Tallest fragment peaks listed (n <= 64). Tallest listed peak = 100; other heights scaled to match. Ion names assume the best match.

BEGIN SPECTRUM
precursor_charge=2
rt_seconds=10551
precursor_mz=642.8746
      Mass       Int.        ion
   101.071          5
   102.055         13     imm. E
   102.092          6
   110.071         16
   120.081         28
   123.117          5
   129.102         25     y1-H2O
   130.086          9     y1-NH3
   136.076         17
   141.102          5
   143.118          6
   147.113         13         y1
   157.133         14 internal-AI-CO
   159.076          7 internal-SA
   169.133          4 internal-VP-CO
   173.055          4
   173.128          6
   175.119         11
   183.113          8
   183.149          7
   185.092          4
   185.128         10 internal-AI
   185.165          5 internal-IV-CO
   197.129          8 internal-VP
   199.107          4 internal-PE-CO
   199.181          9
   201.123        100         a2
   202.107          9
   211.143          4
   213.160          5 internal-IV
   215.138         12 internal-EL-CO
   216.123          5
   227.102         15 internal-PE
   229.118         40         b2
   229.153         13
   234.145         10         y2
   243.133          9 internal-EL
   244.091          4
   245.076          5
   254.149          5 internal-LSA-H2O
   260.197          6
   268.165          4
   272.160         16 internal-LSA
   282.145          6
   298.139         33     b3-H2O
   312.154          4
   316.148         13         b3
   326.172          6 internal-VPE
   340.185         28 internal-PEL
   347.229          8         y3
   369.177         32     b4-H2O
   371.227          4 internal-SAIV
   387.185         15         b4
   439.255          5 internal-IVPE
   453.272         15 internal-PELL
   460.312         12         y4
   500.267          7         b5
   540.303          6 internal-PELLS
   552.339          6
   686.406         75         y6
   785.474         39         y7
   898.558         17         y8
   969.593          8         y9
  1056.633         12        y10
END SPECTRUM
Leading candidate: DLSAIVPELLSK (confidence 99%)
Mods: none
Molecular formula: C58H101N13O19
Monoisotopic mass: 1283.7337 Da
Precursor error: +0.8 ppm
Bond coverage: 9 of 11
Species: Danio rerio
Order not fixed by the main ion series: D1-L2, P7-E8

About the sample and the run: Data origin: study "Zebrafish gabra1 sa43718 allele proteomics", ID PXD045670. The material is from Danio rerio. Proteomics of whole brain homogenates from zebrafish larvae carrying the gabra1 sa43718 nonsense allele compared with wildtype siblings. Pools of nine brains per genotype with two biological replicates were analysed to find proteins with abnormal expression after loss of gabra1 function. Sample conditions: material: whole brain homogenate. Digestion was done with trypsin. MS instrument: Q Exactive.